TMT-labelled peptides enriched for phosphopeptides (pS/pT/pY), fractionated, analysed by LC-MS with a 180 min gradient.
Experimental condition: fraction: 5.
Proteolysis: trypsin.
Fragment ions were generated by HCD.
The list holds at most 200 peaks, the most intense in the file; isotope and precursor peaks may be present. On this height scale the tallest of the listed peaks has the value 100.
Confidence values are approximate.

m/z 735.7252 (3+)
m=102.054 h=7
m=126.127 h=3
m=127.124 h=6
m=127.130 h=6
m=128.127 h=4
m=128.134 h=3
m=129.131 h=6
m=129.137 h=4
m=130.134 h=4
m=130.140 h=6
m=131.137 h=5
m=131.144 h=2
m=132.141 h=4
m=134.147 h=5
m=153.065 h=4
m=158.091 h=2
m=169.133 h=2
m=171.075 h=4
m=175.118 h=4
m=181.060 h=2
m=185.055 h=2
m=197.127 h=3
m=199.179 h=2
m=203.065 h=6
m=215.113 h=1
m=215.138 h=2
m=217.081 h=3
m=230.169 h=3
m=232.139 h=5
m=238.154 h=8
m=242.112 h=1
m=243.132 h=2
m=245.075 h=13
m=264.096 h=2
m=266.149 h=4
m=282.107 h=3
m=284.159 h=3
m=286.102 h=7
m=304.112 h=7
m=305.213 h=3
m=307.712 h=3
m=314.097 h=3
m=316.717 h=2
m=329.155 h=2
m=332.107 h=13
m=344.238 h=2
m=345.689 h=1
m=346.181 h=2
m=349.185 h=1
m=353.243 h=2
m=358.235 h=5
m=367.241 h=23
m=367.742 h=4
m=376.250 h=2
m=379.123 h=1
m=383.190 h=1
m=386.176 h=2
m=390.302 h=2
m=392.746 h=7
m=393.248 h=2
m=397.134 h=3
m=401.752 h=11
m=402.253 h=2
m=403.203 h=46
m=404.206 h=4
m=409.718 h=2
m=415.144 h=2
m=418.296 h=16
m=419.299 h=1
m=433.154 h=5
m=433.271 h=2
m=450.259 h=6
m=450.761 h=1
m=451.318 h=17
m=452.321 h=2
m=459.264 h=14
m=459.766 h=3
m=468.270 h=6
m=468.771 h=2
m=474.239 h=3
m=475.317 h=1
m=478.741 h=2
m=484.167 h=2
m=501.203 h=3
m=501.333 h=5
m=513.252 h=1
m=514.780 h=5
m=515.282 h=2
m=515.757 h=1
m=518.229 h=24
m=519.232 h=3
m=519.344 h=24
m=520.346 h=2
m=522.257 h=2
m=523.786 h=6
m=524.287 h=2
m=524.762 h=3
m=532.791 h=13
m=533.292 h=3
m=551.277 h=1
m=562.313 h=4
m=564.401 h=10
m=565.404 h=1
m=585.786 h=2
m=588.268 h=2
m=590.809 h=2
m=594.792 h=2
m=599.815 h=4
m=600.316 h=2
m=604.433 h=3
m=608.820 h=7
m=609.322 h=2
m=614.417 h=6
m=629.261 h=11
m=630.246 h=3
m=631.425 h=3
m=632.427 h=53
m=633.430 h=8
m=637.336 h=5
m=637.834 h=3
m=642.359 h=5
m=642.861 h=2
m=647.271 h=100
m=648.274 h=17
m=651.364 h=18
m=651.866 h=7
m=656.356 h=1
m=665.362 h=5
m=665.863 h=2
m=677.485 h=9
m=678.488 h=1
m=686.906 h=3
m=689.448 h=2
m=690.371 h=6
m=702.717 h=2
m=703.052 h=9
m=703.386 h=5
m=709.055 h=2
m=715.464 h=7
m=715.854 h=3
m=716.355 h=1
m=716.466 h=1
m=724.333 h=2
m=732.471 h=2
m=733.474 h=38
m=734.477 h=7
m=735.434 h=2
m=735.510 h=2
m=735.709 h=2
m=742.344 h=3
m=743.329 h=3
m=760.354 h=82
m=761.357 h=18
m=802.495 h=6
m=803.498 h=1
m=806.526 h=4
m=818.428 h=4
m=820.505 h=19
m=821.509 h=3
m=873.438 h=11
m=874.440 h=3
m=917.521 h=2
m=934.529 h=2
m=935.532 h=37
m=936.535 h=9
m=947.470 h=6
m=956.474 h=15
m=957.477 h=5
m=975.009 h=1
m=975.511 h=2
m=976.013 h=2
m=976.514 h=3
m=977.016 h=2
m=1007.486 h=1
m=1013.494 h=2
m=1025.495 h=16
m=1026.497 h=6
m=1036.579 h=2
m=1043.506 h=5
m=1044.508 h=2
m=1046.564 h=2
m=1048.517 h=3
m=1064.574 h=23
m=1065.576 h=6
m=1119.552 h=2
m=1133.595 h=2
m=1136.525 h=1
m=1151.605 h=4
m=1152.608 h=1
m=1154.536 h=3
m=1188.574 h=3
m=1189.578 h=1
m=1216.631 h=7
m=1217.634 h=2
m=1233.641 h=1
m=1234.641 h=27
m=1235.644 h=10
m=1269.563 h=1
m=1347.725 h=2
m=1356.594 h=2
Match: [TMTpro]-AGEQQETAS[Phospho]LELLK[TMTpro], 0.90
Modified residues: a TMTpro tag on the N-terminus, phosphorylation on S9 and a TMTpro tag on K14 | Calculated mass: 2204.1587 Da | Bond coverage: 12 of 13 | Observed mass: 2204.154 Da | Residues whose order the peaks leave open: S9-L10
Matched peaks: imm E (102.054), reporter ion (126.127), reporter ion (127.124), reporter ion (127.130), reporter ion (128.127), reporter ion (128.134), reporter ion (129.131), reporter ion (129.137), reporter ion (130.134), reporter ion (130.140), reporter ion (131.137), reporter ion (131.144), reporter ion (132.141), reporter ion (134.147), cleaved tag (305.213), b1 (376.250), b2 (433.271), y1 (451.318), y1+i (452.321), b3 (562.313), y2 (564.401), y2+i (565.404), y3 (677.485), y3+i (678.488), b4 (690.371), y4 (806.526), b5 (818.428), b6 (947.470), b7 (1048.517), b8 (1119.552), b9-H3PO4 (1188.574), b9-H3PO4+i (1189.578)